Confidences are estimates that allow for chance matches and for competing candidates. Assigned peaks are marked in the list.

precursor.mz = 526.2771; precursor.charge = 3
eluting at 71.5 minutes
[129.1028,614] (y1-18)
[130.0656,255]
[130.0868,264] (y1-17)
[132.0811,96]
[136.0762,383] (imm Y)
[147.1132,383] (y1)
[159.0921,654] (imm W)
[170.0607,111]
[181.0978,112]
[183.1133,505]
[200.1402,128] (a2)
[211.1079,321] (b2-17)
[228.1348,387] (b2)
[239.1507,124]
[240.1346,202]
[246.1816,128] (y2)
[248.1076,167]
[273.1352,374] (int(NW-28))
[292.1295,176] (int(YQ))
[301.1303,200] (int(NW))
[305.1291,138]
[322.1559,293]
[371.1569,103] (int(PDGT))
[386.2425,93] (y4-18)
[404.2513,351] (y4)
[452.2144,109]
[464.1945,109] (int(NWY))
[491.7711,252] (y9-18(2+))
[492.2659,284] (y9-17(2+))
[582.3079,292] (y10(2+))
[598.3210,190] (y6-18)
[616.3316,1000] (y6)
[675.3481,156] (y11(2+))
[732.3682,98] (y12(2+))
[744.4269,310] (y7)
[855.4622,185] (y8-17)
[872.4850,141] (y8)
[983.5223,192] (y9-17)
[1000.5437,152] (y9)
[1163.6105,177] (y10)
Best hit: LNWYQQKPDGTVK
Match probability: 99%
Calculated monoisotopic mass: 1575.8045 Da
Explained intensity: 79%
Neutral mass: 1575.809 Da
Specificity: one end was not made by the enzyme
Residues the ladder does not order: P8-D9, G10-T11

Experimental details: Digestion of the proteins employed trypsin. The peptide ions were fragmented by HCD; the mass spectrometer was Q Exactive HF.